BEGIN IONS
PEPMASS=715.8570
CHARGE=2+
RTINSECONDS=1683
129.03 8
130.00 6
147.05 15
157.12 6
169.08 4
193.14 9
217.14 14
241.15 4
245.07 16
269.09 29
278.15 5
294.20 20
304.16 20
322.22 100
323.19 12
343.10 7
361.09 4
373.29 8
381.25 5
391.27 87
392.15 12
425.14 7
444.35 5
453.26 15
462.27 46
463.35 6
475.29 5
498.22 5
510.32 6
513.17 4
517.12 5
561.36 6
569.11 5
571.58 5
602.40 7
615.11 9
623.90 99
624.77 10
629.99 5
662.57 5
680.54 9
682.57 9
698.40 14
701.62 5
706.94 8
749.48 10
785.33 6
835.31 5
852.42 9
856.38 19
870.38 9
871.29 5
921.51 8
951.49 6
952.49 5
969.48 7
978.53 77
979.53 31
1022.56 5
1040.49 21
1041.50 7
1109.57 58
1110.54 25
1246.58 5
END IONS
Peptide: ALHMGGDTSVAPFK - 99%
Modified residues: none | Share of listed intensity explained: 75% | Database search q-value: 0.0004 | Neutral mass: 1429.699 Da
Matched peaks:
129.03  y1-H2O
147.05  y1
157.12  a2
294.20  y2 or a3
304.16  b3-H2O
322.22  b3
373.29  y3-H2O
391.27  y3
392.15  y3 isotope
444.35  y4-H2O
453.26  b4
462.27  y4
463.35  y4 isotope
510.32  b5
561.36  y5
623.90  y12²⁺
680.54  y13²⁺
706.94  precursor-H2O²⁺
749.48  y7
852.42  b9-H2O
870.38  b9
871.29  b9 isotope
921.51  y9
951.49  b10-H2O
969.48  b10
978.53  y10
979.53  y10 isotope
1022.56  b11-H2O
1040.49  b11
1041.50  b11 isotope
1109.57  y11
1110.54  y11 isotope
1246.58  y12

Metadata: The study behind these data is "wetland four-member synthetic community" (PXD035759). Cleavage enzyme: trypsin. Fragment spectra were generated by HCD and measured on LTQ Orbitrap Elite. Expect fragment mass errors of up to 0.5 m/z.